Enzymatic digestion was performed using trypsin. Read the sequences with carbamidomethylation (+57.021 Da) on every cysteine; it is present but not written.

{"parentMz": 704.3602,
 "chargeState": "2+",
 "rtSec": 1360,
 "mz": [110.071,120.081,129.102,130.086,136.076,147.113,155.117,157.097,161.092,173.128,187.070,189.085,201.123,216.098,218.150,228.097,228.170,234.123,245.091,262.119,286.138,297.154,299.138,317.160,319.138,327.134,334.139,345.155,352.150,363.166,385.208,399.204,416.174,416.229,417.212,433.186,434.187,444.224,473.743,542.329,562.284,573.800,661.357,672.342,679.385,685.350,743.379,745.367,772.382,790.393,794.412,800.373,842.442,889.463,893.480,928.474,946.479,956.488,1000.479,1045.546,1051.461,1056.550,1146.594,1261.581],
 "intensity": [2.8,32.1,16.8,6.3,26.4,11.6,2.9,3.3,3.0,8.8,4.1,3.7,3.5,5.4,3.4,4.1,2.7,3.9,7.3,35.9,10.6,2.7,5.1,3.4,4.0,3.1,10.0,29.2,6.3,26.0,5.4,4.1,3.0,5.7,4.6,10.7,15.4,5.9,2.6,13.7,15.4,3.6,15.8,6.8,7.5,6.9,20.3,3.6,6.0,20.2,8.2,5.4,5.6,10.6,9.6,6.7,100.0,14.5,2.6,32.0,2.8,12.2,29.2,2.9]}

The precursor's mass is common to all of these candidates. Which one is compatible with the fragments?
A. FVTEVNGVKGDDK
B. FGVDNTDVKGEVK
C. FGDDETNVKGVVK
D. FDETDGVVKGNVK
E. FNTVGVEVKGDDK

FNTVGVEVKGDDK, choice E.

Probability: 99%
Marked peaks:
imm(F) 120.081
y1-H2O+ 129.102
y1-NH3+ 130.086
y1+ 147.113
int(VG) 157.097
int(TV-CO) 173.128
int(TV) 201.123
int(NT) 216.098
int(VK) 228.170
a2+ 234.123
b2-NH3+ 245.091
b2+ 262.119
int(GVE) 286.138
b3-H2O+ 345.155
b3+ 363.166
int(VGVE) 385.208
y4-H2O+ 416.174
y4+ 434.187
b4-H2O+ 444.224
y9++ 473.743
y5+ 562.284
b11++ 573.800
y6+ 661.357
y7-H2O+ 772.382
y7+ 790.393
y8+ 889.463
y9-H2O+ 928.474
y9+ 946.479
y10+ 1045.546
b11+ 1146.594
b12+ 1261.581